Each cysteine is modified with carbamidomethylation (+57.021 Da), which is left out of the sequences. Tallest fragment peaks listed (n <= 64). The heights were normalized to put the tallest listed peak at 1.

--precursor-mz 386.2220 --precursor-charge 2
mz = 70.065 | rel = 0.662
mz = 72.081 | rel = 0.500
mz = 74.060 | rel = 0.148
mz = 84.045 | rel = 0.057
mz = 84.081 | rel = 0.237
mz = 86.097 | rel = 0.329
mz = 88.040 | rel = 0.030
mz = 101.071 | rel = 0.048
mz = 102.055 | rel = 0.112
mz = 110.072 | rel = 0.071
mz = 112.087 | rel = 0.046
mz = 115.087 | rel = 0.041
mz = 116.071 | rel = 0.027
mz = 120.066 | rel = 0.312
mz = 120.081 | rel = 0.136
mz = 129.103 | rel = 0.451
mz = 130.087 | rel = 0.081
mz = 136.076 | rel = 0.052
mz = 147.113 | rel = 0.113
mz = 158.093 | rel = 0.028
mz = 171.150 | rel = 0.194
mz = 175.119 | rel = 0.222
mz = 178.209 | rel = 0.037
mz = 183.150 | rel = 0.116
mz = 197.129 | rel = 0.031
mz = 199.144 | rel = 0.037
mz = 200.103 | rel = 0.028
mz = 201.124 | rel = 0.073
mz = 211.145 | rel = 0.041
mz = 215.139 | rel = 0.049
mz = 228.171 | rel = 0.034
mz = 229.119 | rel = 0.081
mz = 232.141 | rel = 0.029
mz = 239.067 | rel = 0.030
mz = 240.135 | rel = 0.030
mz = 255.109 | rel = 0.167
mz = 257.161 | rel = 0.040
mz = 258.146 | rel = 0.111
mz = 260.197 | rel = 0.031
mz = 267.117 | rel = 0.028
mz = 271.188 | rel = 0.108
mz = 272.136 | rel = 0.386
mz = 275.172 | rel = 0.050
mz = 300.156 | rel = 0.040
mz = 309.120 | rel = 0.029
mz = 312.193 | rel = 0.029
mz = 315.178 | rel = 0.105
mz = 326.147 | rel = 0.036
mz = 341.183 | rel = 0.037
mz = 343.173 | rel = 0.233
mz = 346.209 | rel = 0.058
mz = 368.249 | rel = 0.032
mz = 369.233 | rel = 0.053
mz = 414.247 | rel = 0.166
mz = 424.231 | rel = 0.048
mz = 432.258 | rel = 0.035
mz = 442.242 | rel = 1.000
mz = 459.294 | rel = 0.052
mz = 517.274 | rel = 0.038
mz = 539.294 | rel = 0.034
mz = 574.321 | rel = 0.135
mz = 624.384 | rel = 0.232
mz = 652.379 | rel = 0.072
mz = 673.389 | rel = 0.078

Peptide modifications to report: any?
Yes. The peptide carries the following: deamidation on N2.

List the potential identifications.
1. RN[Deamidated]AVPIT [0.99]

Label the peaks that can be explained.
mz,ion
442.242,b4+
70.065,immonium P
72.081,immonium V
272.136,b2+
86.097,immonium L/I
120.066,y1+
343.173,b3+
624.384,a6+
255.109,b2-NH3+
414.247,a4+
74.060,immonium T
183.150,PI-CO internal
102.055,y1-H2O+
315.178,a3+
652.379,b6+
215.139,y2-H2O+
424.231,b4-H2O+
112.087,immonium R-NH3
211.145,PI internal
326.147,b3-NH3+
539.294,b5+
197.129,VP internal
312.193,y3-H2O+

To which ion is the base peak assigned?
The identity of the m/z 442.242 peak is b4+: the first 4 residues (RNAV), charge 1+.